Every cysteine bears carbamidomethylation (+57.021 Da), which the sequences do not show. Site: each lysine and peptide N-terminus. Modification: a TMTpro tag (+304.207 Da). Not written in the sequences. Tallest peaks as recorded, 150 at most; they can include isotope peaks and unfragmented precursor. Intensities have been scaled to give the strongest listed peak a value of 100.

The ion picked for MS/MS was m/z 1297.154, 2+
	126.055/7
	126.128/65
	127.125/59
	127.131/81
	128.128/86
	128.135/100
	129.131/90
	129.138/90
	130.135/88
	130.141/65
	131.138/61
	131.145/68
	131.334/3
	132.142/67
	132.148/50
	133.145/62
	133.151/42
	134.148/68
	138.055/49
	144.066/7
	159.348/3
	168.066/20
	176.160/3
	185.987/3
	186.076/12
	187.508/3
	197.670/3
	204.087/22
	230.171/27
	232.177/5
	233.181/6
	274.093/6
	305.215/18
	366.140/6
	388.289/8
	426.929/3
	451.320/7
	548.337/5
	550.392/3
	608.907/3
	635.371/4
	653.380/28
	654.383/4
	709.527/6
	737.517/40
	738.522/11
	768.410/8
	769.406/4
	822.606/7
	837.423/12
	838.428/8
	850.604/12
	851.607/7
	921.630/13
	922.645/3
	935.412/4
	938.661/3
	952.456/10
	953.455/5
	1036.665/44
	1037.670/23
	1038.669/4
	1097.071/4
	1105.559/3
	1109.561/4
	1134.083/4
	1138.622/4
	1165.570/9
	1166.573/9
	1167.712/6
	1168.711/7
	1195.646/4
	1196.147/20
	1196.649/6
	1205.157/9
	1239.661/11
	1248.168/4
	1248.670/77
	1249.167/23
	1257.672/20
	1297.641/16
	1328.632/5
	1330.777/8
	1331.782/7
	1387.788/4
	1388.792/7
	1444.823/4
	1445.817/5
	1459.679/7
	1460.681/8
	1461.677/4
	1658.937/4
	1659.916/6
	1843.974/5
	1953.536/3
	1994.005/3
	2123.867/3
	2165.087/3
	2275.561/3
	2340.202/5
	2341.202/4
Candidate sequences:
#1 KLADMYGGVDS(+79.97)DKDS, secure
Modifications: phosphorylation on S11
Chemical formula: C90[13C]21H181N20[15N]6O39PS
Monoisotopic mass: 2592.2964 Da
Share of listed intensity explained: 77%
Cleavages seen: 11 of 14
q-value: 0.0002
Residues the ladder does not order: V9-D10, K13-S15
Fragment annotation: 126.128: tag reporter; 127.125: tag reporter; 127.131: tag reporter; 128.128: tag reporter; 128.135: tag reporter; 129.131: tag reporter; 129.138: tag reporter; 130.135: tag reporter; 130.141: tag reporter; 131.138: tag reporter; 131.145: tag reporter; 132.142: tag reporter; 132.148: tag reporter; 133.145: tag reporter; 133.151: tag reporter; 134.148: tag reporter; 305.215: intact tag; 635.371: y3-18; 653.380: y3; 654.383: y3 iso1; 709.527: a1; 737.517: b1; 738.522: b1 iso1; 768.410: y4; 769.406: y4 iso1; 822.606: a2; 837.423: y5-98; 838.428: y5-98 iso1; 850.604: b2; 851.607: b2 iso1; 921.630: b3; 935.412: y5; 952.456: y6-98; 953.455: y6-98 iso1; 1036.665: b4; 1037.670: b4 iso1; 1038.669: b4 iso2; 1165.570: y9-98; 1166.573: y9-98 iso1; 1167.712: b5; 1168.711: b5 iso1; 1195.646: b14-98^2; 1248.168: precursor-98^2; 1328.632: y10-98; 1330.777: b6; 1331.782: b6 iso1; 1387.788: b7; 1444.823: b8; 1445.817: b8 iso1; 1459.679: y11-98; 1460.681: y11-98 iso1; 1461.677: y11-98 iso2; 1658.937: b10

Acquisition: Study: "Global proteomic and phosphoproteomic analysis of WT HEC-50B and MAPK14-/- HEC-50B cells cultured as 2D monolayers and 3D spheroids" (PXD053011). Taxon: Homo sapiens. The protease used was trypsin. MS2 spectra: HCD, acquired on Orbitrap Exploris 480.